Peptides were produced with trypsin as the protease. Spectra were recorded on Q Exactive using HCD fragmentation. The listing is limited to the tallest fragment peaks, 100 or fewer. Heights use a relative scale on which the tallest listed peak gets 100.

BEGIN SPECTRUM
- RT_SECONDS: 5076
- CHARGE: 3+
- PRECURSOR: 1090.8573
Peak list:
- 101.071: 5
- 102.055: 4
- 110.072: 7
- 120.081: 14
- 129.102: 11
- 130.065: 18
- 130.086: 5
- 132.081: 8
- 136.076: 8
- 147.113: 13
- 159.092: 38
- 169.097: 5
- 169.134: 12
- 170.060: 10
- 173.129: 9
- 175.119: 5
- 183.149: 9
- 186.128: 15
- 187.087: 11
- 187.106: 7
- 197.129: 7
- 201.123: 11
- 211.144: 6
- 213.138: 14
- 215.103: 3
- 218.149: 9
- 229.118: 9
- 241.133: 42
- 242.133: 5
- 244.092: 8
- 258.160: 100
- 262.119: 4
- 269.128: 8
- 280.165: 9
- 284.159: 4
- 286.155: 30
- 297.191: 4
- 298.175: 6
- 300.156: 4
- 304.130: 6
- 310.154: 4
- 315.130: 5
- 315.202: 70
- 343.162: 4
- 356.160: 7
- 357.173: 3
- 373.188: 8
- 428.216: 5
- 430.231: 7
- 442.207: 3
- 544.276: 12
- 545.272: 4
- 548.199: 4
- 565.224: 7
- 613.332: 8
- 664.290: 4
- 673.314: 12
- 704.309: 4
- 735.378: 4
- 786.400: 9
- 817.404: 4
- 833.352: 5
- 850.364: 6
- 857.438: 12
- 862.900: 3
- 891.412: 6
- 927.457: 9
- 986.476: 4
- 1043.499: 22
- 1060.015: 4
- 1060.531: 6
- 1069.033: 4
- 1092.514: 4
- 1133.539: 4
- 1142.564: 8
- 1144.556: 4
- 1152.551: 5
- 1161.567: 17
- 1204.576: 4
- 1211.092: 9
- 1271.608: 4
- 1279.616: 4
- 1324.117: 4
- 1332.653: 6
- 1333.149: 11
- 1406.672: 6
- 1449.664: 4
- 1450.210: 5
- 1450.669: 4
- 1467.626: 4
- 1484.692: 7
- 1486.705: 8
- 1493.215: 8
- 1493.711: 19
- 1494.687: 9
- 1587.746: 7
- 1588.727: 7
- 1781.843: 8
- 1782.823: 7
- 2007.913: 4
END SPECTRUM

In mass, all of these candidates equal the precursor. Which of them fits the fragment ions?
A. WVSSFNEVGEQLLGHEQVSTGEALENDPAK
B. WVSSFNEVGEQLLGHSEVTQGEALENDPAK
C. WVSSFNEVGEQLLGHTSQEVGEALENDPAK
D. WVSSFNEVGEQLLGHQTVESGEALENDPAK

C

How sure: 0.99
Fragment annotation: 101.071 Imm-Q; 102.055 Imm-E; 110.072 Imm-H; 120.081 Imm-F; 129.102 y1-18; 130.086 y1-17; 147.113 y1; 159.092 Imm-W; 169.097 PA internal; 187.106 VS internal; 201.123 y2-17; 218.149 y2; 229.118 EV internal; 244.092 NE internal; 258.160 a2; 262.119 FN internal; 286.155 b2; 297.191 y3-18; 298.175 y3-17; 315.130 GEQ internal; 315.202 y3; 343.162 NEV internal; 373.188 b3; 428.216 GEQL internal; 430.231 y4; 442.207 b4-18; 544.276 y5; 673.314 y6; 704.309 b6-17; 786.400 y7; 833.352 b7-17; 850.364 b7; 857.438 y8; 862.900 y16^2; 891.412 y17^2; 927.457 b17-18^2; 986.476 y9; 1043.499 y10; 1060.015 y20-17^2; 1142.564 y11; 1152.551 y22-18^2; 1161.567 y22^2; 1211.092 y23^2; 1271.608 y12; 1324.117 y25-17^2; 1332.653 y25^2; 1333.149 y25^2 isotope; 1449.664 y27^2; 1484.692 y28-17^2; 1486.705 y14; 1493.215 y28^2; 1493.711 y28^2 isotope; 1587.746 y15; 1781.843 y17